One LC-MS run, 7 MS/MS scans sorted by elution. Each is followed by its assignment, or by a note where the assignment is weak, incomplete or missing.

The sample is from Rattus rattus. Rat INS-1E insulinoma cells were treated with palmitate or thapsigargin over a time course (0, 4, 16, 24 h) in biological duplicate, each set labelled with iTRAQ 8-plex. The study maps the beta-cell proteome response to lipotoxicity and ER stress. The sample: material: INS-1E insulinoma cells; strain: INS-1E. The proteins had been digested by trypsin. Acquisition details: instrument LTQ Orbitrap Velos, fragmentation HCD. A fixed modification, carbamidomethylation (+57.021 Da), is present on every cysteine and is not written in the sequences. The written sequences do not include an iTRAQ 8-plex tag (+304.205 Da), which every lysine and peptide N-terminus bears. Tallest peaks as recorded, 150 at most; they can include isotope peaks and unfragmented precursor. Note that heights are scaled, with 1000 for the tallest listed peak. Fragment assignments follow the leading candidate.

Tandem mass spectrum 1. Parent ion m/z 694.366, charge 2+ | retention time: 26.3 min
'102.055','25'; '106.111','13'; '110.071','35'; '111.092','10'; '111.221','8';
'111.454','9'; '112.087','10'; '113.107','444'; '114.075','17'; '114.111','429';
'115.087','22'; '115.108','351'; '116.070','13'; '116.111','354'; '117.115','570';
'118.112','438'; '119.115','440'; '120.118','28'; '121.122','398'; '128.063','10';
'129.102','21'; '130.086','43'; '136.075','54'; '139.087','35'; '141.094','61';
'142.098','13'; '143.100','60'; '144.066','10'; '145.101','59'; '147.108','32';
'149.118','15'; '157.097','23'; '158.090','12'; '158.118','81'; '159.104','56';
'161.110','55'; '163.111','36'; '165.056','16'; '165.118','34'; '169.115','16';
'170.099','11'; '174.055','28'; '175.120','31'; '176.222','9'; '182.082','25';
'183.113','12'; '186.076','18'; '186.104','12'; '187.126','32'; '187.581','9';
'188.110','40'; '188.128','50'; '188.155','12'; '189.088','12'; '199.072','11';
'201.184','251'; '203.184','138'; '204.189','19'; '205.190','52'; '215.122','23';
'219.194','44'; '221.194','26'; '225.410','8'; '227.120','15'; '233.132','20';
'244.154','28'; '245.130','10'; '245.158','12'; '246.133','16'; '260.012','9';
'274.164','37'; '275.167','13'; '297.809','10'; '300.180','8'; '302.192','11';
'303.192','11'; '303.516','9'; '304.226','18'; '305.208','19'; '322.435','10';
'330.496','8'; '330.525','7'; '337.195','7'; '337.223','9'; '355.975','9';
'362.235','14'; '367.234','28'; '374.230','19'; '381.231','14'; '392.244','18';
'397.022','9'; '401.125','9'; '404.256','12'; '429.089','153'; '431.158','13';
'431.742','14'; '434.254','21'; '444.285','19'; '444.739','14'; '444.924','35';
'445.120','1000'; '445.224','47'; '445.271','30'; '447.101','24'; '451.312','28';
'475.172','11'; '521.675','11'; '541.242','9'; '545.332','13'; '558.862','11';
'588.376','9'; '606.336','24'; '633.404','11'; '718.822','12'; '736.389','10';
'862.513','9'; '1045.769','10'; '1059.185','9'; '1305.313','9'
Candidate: unidentified

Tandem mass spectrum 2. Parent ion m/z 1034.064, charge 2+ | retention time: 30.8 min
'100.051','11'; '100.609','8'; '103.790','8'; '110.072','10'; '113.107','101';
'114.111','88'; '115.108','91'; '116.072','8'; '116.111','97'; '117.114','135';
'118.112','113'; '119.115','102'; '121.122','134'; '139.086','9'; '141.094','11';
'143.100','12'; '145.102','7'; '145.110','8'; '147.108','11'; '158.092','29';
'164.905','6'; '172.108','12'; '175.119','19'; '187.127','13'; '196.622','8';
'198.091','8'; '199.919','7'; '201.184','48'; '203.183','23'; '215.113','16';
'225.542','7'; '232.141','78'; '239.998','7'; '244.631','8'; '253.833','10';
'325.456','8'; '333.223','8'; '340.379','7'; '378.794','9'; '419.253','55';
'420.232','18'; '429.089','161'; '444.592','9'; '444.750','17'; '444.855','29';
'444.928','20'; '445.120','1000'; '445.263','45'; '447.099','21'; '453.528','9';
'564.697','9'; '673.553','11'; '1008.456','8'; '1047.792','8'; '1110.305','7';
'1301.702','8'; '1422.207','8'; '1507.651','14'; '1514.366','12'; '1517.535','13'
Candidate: no confident match

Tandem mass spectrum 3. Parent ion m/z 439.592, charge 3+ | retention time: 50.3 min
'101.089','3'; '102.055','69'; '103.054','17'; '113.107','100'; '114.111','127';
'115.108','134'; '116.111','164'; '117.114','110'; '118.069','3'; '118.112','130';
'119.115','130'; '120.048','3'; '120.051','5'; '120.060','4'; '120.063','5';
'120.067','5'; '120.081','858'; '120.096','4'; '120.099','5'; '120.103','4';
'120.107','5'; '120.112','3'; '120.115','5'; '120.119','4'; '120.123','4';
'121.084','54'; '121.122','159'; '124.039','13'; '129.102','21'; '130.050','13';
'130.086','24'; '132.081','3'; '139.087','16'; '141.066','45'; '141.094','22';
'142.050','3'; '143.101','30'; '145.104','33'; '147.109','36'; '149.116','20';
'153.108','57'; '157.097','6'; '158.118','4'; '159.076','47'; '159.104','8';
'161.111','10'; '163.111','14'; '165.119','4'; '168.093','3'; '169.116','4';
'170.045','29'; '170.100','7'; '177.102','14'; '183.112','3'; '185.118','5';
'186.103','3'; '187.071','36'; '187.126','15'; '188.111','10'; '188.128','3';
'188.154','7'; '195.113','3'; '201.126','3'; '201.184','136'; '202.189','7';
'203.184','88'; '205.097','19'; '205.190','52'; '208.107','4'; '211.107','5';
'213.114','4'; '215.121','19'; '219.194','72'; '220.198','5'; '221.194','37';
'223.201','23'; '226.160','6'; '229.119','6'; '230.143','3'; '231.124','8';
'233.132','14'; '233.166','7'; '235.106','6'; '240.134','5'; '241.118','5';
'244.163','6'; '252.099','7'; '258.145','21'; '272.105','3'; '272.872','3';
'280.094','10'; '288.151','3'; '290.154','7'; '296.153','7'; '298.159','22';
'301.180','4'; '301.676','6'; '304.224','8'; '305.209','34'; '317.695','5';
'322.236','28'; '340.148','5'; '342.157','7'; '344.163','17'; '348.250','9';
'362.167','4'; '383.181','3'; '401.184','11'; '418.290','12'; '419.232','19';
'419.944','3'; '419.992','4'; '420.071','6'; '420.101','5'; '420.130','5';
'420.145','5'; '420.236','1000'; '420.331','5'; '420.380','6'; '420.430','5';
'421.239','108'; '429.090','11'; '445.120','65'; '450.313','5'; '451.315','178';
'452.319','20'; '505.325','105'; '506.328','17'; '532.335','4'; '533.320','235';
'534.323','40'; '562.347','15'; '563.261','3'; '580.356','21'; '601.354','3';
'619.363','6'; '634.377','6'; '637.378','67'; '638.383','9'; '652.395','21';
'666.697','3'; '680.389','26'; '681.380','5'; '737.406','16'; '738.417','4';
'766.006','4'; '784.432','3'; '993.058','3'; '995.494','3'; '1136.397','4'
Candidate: no peptide assigned

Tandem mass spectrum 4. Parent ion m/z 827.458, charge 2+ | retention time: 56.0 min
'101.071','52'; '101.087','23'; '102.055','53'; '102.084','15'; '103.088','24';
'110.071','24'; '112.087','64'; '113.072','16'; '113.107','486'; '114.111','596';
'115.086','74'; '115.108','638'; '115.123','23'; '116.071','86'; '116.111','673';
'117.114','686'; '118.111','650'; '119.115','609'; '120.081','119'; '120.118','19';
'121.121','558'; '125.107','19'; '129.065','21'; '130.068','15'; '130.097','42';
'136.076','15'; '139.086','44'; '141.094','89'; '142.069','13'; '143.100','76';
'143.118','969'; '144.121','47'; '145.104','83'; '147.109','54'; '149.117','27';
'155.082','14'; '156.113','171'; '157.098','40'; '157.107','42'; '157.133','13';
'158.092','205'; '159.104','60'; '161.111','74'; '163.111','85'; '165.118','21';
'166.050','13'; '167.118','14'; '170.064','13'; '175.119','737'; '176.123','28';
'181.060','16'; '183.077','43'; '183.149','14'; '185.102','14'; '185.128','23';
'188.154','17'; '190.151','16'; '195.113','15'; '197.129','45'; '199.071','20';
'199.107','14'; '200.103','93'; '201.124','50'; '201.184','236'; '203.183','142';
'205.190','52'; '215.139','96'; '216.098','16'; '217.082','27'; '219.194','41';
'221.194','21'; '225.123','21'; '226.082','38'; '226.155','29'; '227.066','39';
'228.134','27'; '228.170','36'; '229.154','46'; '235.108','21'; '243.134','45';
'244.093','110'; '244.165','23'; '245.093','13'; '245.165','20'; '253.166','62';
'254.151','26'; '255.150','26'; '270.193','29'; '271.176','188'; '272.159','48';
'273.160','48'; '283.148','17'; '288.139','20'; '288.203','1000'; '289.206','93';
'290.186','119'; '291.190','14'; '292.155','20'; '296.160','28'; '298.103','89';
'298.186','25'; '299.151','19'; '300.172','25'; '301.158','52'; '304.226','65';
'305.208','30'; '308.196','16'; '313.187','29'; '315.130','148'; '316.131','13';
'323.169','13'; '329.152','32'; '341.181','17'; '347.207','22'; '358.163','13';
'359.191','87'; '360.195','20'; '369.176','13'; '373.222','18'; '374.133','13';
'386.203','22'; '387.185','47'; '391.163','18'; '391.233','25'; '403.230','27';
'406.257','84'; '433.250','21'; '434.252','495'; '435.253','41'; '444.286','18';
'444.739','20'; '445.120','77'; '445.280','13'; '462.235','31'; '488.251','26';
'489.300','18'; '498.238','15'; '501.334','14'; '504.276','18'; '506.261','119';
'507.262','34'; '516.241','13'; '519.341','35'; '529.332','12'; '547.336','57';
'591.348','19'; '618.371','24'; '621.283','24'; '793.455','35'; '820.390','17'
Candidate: no confident match

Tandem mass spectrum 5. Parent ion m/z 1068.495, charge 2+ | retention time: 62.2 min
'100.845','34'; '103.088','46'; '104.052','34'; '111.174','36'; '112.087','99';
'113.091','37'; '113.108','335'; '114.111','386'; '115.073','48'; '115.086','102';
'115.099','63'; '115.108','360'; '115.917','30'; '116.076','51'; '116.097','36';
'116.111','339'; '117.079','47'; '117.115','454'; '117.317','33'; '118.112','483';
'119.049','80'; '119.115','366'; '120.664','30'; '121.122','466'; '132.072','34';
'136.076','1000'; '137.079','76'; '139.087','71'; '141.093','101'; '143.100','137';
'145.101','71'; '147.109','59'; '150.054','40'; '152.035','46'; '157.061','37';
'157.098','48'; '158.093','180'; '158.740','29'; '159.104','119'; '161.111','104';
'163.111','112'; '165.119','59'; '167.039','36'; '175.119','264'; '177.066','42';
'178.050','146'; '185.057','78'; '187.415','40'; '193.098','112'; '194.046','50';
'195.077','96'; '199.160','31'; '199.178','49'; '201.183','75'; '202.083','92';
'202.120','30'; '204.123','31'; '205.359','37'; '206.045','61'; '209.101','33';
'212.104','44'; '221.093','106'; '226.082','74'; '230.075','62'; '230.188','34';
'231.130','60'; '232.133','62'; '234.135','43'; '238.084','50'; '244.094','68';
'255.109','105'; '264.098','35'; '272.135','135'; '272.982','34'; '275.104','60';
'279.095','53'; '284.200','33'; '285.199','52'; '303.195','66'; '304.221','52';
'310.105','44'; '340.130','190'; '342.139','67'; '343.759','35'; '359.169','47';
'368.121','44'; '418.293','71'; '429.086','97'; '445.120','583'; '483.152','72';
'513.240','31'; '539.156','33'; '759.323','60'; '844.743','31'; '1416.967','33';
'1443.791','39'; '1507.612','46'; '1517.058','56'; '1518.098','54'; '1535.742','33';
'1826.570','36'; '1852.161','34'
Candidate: no reliable match

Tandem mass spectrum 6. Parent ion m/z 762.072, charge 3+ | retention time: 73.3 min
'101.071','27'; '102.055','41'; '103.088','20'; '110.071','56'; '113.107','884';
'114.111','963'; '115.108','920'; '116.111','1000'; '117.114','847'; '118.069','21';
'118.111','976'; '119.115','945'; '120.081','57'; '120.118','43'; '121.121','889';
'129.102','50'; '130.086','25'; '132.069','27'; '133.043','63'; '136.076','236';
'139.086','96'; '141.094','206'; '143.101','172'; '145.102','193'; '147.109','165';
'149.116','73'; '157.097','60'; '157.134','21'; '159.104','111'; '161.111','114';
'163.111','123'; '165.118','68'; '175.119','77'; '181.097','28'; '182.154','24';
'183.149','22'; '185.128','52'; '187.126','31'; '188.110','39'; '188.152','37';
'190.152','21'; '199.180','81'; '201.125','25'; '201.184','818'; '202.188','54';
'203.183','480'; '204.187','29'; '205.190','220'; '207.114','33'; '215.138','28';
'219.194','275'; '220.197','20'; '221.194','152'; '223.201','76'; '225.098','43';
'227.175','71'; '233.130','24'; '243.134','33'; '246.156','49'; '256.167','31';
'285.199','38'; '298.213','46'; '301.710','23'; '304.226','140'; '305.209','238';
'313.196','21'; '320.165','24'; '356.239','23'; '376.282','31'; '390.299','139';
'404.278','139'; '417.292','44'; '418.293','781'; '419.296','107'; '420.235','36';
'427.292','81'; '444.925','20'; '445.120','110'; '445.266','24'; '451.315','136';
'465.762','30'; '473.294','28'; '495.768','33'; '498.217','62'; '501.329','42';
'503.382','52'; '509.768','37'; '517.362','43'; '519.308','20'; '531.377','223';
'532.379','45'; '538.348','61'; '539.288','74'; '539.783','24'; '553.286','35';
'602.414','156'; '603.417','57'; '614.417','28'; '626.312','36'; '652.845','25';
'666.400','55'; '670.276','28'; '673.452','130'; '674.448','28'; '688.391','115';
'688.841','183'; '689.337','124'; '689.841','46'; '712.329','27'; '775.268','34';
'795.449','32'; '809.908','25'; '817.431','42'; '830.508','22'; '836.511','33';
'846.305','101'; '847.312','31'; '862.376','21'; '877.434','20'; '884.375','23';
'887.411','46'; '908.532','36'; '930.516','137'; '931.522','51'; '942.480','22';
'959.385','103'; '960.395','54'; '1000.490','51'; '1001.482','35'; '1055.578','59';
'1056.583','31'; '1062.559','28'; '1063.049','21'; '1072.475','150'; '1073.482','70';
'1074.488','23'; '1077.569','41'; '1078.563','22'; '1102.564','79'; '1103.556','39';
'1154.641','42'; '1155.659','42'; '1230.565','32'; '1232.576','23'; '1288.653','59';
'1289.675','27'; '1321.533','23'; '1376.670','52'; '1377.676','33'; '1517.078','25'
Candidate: not identified

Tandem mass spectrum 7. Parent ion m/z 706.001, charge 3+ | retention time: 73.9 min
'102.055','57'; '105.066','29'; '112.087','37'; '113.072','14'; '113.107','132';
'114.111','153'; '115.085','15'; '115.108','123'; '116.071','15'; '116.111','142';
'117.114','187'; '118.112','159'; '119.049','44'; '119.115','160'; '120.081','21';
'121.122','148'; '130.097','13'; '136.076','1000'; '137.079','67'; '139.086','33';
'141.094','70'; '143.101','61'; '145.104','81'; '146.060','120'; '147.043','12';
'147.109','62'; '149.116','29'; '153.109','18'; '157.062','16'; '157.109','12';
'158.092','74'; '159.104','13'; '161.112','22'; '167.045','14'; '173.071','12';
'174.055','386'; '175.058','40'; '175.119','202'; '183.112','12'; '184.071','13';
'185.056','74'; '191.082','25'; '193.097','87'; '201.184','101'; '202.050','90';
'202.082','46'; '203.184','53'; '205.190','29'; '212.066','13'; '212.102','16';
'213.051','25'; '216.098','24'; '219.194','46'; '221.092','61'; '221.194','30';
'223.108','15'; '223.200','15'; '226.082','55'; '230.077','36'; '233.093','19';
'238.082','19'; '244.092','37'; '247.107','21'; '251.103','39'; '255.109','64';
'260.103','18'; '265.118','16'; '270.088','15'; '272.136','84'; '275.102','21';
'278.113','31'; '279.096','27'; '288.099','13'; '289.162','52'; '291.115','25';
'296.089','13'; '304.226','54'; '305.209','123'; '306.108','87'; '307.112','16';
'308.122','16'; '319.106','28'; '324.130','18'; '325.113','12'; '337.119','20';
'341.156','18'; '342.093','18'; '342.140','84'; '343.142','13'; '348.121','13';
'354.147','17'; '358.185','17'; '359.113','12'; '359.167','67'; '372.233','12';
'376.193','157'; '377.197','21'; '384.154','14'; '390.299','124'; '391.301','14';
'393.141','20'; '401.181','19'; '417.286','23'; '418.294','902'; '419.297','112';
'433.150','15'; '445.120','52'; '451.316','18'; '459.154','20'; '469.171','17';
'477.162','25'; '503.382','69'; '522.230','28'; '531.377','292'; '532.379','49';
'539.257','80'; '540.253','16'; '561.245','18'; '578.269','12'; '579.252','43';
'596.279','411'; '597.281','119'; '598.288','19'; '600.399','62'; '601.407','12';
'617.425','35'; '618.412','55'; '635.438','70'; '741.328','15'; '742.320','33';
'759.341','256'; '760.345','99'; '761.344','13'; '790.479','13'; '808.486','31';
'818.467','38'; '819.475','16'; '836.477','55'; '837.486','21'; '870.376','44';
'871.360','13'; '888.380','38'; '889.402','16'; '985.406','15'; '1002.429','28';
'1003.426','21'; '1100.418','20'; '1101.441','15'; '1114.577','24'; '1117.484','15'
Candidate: no peptide assigned